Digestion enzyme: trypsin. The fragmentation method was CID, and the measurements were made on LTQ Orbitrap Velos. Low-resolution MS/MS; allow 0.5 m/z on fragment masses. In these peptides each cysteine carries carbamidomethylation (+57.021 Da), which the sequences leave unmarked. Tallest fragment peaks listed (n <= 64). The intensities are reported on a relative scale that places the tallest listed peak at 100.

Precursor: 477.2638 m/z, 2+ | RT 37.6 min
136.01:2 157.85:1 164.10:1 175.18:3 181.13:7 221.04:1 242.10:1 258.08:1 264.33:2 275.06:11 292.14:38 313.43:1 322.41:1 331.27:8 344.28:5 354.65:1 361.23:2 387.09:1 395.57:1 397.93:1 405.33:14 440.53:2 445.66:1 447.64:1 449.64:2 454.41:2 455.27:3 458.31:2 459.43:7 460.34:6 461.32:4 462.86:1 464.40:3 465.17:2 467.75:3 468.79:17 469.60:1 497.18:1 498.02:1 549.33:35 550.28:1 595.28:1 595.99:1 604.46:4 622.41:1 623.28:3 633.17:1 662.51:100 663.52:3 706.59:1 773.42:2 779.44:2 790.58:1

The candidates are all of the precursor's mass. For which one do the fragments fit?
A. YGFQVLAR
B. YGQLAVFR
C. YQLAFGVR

Option C, YQLAFGVR.

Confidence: 99%
Matched peaks: 175.18 is y1, 331.27 is y3, 549.33 is y5, 662.51 is y6, 292.14 is b2, 405.33 is b3, 623.28 is b5, 779.44 is b7, 275.06 is b2-NH3, 550.28 is y5+i, 663.52 is y6+i